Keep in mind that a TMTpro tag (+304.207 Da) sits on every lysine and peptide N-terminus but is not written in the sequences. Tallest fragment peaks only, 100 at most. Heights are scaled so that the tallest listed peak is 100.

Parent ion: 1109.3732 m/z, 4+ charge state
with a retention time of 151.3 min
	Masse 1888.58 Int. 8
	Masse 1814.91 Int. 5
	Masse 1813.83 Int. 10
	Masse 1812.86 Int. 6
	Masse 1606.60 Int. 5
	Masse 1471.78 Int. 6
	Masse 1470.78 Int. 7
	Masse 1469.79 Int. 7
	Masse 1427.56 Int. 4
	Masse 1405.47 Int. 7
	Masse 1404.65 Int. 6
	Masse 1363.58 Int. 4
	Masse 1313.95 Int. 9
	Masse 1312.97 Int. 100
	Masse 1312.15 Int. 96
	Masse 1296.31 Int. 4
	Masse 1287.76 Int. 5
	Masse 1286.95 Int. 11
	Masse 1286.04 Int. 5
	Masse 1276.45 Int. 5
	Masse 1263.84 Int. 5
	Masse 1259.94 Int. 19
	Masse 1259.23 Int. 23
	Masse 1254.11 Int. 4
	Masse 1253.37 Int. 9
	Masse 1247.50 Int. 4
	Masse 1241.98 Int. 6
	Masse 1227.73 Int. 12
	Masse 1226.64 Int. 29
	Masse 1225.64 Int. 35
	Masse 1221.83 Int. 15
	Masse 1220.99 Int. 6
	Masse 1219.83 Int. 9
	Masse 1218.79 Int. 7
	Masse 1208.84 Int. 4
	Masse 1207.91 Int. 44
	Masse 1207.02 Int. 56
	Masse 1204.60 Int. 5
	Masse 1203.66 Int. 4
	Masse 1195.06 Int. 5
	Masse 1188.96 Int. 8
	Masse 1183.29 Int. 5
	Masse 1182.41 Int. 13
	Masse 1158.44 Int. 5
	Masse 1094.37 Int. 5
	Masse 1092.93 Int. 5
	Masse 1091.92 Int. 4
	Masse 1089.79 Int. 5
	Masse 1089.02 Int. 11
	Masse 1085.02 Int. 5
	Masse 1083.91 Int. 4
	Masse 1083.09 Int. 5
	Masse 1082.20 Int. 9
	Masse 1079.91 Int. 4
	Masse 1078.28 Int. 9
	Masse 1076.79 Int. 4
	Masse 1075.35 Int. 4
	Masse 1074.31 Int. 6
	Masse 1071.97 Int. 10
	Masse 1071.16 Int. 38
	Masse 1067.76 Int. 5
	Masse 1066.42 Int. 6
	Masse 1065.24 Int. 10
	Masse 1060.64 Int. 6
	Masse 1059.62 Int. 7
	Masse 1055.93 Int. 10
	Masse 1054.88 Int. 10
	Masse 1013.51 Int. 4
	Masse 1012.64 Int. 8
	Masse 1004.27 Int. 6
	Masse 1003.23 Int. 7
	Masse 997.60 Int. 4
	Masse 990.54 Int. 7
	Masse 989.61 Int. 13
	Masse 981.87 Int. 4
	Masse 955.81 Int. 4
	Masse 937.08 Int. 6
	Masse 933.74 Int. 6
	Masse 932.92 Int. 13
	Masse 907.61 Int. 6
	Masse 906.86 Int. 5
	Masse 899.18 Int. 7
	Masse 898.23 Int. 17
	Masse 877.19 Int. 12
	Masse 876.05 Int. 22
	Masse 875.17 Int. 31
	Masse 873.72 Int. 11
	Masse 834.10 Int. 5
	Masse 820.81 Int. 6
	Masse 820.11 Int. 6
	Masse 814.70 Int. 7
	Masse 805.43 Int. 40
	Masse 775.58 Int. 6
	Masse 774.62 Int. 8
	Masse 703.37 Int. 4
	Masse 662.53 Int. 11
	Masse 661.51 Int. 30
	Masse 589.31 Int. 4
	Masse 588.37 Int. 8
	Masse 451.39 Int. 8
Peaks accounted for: 451.39 y1, 661.51 y3, 662.53 y3 isotope, 774.62 y4, 873.72 y5, 875.17 y21+++, 932.92 y14++, 997.60 b7, 1158.44 y18++, 1207.02 y19++, 1225.64 b9, 1226.64 b9 isotope, 1312.15 y21++, 1404.65 y23++, 1469.79 b11, 1470.78 b11 isotope, 1812.86 b15
Peptide candidates:
1. LSSSFGNLDPFGTGQPLPPLQIPQQTAQHSIVLPLK (good)
Modifications: only the fixed ones
Elemental formula: C191[13C]14H327N47[15N]4O57
Backbone bonds with an ion: 12 of 35
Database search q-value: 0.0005
Precursor neutral mass: 4433.464 Da
Order not shown by the fragments: L1-N7, L8-D9, P10-F11, G12-T13, G14-Q15, P16-L17, P19-I22, P23-I31, P34-L35

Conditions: Sample: Homo sapiens. Cleavage enzyme: trypsin. Instrument = Orbitrap Fusion Lumos; fragmentation = CID. MS2 resolution: low (0.5 m/z tolerance).